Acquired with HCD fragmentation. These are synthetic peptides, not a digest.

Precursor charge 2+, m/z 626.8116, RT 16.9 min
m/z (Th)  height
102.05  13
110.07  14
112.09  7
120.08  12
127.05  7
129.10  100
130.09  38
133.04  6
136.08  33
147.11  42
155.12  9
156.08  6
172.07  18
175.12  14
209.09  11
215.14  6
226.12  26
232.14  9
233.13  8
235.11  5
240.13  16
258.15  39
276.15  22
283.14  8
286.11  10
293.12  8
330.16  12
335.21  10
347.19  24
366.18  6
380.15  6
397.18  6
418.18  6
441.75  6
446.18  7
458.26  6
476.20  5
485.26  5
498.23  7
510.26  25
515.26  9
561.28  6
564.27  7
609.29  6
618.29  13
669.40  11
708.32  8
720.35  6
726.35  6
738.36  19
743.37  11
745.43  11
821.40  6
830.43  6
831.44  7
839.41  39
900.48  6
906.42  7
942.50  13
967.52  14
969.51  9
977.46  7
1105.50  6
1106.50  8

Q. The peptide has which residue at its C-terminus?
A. Lysine, symbol K.

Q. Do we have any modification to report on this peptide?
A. None to report.

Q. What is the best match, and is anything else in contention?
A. NGNKTLDYAEK
How sure: very high, 99%

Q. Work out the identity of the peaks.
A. immonium E at 102.05, y1-H2O at 129.10, y1-NH3 at 130.09, immonium Y at 136.08, y1 at 147.11, b2 at 172.07, int TL at 215.14, int YA at 235.11, y2-H2O at 258.15, y2 at 276.15, b3 at 286.11, y3-NH3 at 330.16, y3 at 347.19, b4-NH3 at 397.18, int KTLD at 458.26, b5-NH3 at 498.23, y4 at 510.26, b5 at 515.26, y10-NH3++ at 561.28, prec-NH3++ at 618.29, y6-H2O at 720.35, b7-NH3 at 726.35, y6 at 738.36, b7 at 743.37, y7-H2O at 821.40, y7 at 839.41, b8 at 906.42, y8 at 967.52, b9 at 977.46, b10 at 1106.50

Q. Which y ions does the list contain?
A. y1, y2, y3, y4, y6, y7 and y8.

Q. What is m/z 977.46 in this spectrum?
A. The ion b9 accounts for m/z 977.46: the first 9 residues (NGNKTLDYA), charge 1+.

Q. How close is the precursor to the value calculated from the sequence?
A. The calculated m/z is 626.8120, so the error is -0.7 ppm.